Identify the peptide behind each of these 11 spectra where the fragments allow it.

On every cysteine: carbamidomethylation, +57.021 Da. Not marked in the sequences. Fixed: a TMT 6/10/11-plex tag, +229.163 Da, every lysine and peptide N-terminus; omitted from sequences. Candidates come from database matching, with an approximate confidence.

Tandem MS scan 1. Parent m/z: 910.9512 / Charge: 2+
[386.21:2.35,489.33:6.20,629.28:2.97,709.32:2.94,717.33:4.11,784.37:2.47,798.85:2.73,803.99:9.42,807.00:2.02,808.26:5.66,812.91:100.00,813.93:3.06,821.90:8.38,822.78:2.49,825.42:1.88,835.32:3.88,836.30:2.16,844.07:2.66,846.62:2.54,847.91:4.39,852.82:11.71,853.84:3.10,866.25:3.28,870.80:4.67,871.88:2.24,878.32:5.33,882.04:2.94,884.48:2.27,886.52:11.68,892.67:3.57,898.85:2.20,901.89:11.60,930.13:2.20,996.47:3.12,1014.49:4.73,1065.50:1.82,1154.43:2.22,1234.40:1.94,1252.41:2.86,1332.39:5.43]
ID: RS[Phospho]SS[Phospho]PAELDLK
Reliability: 45%
Alternative assignments: RSS[Phospho]S[Phospho]PAELDLK (40%); RS[Phospho]S[Phospho]SPAELDLK (10%)
Fragment annotation for the leading candidate: {"386.21": "b1+", "489.33": "y2+", "709.32": "b4-H3PO4+", "717.33": "y4+", "901.89": "prec-H2O++", "996.47": "y7-H2O+", "1014.49": "y7+", "1234.40": "b9-H3PO4+", "1332.39": "b9+"}

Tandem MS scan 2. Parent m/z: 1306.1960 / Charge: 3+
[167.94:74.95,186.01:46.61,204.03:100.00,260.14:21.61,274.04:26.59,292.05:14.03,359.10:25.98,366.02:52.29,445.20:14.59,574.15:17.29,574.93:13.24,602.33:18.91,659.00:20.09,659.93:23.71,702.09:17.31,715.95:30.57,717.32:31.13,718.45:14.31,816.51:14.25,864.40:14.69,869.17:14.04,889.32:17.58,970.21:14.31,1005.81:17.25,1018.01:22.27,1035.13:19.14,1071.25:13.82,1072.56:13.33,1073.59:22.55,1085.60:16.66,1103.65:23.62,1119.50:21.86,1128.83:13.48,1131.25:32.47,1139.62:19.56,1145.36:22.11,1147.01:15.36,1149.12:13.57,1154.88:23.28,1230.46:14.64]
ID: unidentified

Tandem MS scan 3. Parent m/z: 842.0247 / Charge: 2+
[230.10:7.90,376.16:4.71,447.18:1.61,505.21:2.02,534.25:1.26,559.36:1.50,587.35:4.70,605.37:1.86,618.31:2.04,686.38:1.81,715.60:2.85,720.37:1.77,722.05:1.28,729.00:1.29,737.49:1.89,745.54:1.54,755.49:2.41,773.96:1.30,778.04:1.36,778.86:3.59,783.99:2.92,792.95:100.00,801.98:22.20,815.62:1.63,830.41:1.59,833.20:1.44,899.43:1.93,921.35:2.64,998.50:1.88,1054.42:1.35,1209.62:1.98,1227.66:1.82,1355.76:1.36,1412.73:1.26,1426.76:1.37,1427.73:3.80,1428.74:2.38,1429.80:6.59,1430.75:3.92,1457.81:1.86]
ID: KVS[Phospho]LVLEK
Reliability: 99%
Fragment annotation: {"376.16": "y1+", "505.21": "y2+", "559.36": "a1+", "587.35": "b1+", "618.31": "y3+", "686.38": "b2+", "755.49": "b3-H3PO4+", "792.95": "prec-H3PO4++", "899.43": "y6-H3PO4+", "998.50": "y7-H3PO4+", "1209.62": "b7-H3PO4+"}

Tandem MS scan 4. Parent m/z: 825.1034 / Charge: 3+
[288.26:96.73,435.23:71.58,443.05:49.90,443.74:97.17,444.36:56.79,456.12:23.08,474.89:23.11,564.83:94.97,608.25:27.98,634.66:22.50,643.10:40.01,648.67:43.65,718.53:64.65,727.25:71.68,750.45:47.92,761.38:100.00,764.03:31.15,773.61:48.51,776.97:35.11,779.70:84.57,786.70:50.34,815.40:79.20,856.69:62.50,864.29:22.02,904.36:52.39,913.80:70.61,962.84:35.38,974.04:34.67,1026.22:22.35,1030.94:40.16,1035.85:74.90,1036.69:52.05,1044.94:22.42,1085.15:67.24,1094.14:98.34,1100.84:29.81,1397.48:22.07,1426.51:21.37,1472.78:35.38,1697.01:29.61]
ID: SKPDLESS[Phospho]LESLVFDLR
Reliability: 60%
Alternative assignments: SKPDLESSLES[Phospho]LVFDLR (25%); SKPDLES[Phospho]SLESLVFDLR (15%)
Fragment annotation for the leading candidate: {"288.26": "y2+", "443.74": "b4++", "564.83": "b6++", "608.25": "b7++", "643.10": "b8-H3PO4++", "764.03": "b10-H3PO4++", "856.69": "b11++", "864.29": "b12-H3PO4++", "913.80": "b13-H3PO4++", "962.84": "b13++", "1035.85": "b14++", "1044.94": "b15-H3PO4++", "1100.84": "b16-H3PO4++ or a6+"}

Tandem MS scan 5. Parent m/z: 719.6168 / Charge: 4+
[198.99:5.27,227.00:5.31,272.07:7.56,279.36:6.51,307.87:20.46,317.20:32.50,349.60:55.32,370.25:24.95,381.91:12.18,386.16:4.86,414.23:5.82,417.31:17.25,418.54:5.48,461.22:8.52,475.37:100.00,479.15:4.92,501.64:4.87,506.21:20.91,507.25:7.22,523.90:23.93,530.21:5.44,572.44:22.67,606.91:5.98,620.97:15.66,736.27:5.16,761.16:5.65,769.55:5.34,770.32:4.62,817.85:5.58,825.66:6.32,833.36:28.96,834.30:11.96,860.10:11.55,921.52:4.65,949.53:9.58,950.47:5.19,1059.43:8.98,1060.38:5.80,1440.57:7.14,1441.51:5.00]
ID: RPGAQPLPPPPPSQS[Phospho]PEPTEPHPR
Reliability: 95%
Fragment annotation: {"272.07": "y2+", "370.25": "b5++", "386.16": "b1+", "417.31": "y7++", "475.37": "b7++", "506.21": "y4+", "507.25": "y4+ 13C", "523.90": "b8++", "530.21": "y9++", "572.44": "b9++", "620.97": "b10++", "736.27": "y6+", "817.85": "y15-H3PO4++", "825.66": "b14++", "833.36": "y7+", "834.30": "y7+ 13C", "860.10": "b15-H3PO4++", "921.52": "a7+", "949.53": "b7+", "950.47": "b7+ 13C", "1059.43": "y9+", "1060.38": "y9+ 13C", "1440.57": "y13-H3PO4+"}

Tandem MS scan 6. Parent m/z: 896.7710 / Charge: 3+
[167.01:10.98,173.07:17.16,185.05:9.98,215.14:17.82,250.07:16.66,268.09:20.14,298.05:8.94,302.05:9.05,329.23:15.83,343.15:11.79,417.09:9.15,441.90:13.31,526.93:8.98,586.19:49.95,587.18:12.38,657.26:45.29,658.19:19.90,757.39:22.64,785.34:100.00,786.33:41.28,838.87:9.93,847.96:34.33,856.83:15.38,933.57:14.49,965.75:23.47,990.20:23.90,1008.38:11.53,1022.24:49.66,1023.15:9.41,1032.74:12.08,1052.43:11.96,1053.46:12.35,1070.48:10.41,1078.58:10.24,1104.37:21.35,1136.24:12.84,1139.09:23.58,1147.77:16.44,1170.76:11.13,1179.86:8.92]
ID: not identified

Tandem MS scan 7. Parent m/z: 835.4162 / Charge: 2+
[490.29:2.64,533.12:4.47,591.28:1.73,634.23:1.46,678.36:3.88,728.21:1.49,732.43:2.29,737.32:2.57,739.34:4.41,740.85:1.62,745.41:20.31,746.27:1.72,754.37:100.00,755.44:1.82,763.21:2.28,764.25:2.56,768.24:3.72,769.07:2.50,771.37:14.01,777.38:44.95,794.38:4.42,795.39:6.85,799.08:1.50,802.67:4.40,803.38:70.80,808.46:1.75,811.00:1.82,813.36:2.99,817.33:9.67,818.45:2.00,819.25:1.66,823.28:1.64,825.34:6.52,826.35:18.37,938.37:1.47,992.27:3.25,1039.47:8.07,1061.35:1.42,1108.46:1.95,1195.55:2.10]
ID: none found

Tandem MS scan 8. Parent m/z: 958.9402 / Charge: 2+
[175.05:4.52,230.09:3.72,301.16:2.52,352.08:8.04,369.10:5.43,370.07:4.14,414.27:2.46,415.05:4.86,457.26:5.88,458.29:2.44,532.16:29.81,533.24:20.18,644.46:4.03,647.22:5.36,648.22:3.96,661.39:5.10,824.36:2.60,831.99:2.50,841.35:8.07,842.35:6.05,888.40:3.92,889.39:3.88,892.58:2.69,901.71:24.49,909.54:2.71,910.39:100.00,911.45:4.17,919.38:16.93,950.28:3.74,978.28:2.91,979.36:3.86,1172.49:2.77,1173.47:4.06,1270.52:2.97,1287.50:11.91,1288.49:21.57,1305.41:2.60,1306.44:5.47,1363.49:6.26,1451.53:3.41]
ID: ARPATDS[Phospho]FDDYPPR
Reliability: 98%
Fragment annotation: {"175.05": "y1+", "301.16": "b1+", "352.08": "y3-NH3+", "369.10": "y3+", "457.26": "b2+", "458.29": "b2+ 13C", "532.16": "y4+", "644.46": "b10-H3PO4++", "647.22": "y5+", "824.36": "b6-NH3+", "841.35": "b6+", "978.28": "y8-H3PO4+", "1172.49": "b9-H3PO4+", "1173.47": "y9-H2O+", "1270.52": "b9+", "1287.50": "b10-H3PO4+", "1363.49": "y11+"}

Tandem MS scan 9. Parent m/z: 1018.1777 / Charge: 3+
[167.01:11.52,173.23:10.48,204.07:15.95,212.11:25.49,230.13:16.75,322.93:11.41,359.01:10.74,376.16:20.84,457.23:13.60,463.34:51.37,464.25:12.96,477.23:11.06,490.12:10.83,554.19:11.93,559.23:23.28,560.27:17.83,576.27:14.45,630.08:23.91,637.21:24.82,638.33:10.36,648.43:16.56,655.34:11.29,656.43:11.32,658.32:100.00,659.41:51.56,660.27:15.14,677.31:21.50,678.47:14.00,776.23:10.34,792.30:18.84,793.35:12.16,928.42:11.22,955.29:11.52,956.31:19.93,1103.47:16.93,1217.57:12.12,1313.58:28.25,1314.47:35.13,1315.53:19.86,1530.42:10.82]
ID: none found

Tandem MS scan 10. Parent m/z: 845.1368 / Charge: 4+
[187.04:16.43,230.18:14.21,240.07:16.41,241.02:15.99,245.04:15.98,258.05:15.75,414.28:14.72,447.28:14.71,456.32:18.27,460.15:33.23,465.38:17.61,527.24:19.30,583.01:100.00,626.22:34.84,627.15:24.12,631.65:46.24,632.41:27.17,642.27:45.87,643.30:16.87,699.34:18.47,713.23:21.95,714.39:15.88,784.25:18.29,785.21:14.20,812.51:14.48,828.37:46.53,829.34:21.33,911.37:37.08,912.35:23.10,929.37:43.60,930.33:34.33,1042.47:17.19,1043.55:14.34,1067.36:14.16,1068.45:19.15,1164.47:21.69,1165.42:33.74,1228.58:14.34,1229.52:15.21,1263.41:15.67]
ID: LALDGETLGEEEQEDEQPPWASPS[Phospho]PTSR
Reliability: 80%
Alternative assignments: LALDGETLGEEEQEDEQPPWAS[Phospho]PSPTSR (10%)
Fragment annotation for the leading candidate: {"245.04": "y2-NH3+", "414.28": "b2+", "460.15": "y4+", "465.38": "b7++", "527.24": "b3+", "583.01": "y10++ or y11-H3PO4++", "626.22": "y6-H3PO4+", "627.15": "y5+", "631.65": "y11++", "642.27": "b4+", "643.30": "b4+ 13C", "699.34": "b5+", "713.23": "y7-H3PO4+", "784.25": "y8-H3PO4+", "828.37": "b6+", "829.34": "b6+ 13C", "911.37": "b7-H2O+", "912.35": "b7-H2O+ 13C", "929.37": "b7+", "1042.47": "b8+", "1043.55": "b8+ 13C", "1067.36": "y10-H3PO4+", "1068.45": "y9+", "1164.47": "y11-H3PO4+", "1165.42": "y10+", "1228.58": "b10+"}

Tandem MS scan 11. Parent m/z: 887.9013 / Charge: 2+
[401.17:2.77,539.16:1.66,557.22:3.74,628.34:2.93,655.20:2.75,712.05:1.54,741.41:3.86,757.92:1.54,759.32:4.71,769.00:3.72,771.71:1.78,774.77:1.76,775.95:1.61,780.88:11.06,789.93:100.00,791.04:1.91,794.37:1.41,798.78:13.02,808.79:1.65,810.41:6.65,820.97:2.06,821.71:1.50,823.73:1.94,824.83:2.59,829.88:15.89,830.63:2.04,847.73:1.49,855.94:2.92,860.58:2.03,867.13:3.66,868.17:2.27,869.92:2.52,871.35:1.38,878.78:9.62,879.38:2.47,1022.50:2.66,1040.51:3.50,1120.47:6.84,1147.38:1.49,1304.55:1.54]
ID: no peptide assigned

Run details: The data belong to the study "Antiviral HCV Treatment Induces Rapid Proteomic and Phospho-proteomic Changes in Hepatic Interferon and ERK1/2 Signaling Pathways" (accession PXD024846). Species: Homo sapiens. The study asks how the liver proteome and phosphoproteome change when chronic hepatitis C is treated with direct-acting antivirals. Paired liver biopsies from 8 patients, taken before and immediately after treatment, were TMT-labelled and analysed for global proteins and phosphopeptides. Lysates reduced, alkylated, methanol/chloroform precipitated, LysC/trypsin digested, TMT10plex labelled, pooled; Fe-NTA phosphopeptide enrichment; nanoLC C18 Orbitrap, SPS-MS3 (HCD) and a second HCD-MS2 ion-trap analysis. Instrument = Orbitrap Fusion. Low-resolution MS/MS; allow 0.5 m/z on fragment masses.